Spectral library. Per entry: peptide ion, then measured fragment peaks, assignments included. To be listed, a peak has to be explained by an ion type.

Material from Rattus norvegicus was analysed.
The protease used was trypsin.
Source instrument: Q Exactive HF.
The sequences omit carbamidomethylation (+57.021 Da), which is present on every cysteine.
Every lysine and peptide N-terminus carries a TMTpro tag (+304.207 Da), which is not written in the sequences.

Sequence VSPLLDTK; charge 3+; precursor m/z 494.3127
<peaks>
229.12 5% (internal LD)
305.21 24% (cleaved tag)
376.29 8% (a(1))
404.28 34% (b(1))
451.32 90% (y(1))
473.30 57% (b(2)-H2O)
491.32 100% (b(2))
552.37 44% (y(2))
560.37 8% (a(3))
570.36 10% (b(3)-H2O)
588.37 10% (b(3))
649.38 32% (y(3)-H2O)
667.39 53% (y(3))
673.46 34% (a(4))
701.45 100% (b(4))
762.47 11% (y(4)-H2O)
780.48 14% (y(4))
</peaks>
How sure: high

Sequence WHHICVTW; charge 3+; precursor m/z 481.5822
<peaks>
110.07 90% (imm H)
159.09 34% (imm W)
205.10 30% (y(1))
223.16 6% (internal HI-CO)
251.15 6% (internal HI)
274.12 6% (internal IC)
305.21 39% (cleaved tag)
306.14 8% (y(2))
463.30 5% (a(1))
491.29 18% (b(1))
600.36 16% (a(2))
628.35 100% (b(2))
737.42 43% (a(3))
765.41 96% (b(3))
850.50 15% (a(4))
878.50 32% (b(4))
1010.53 26% (a(5))
1038.53 38% (b(5))
1109.60 6% (a(6))
1137.60 3% (b(6))
1220.63 5% (b(7)-H2O)
</peaks>
How sure: high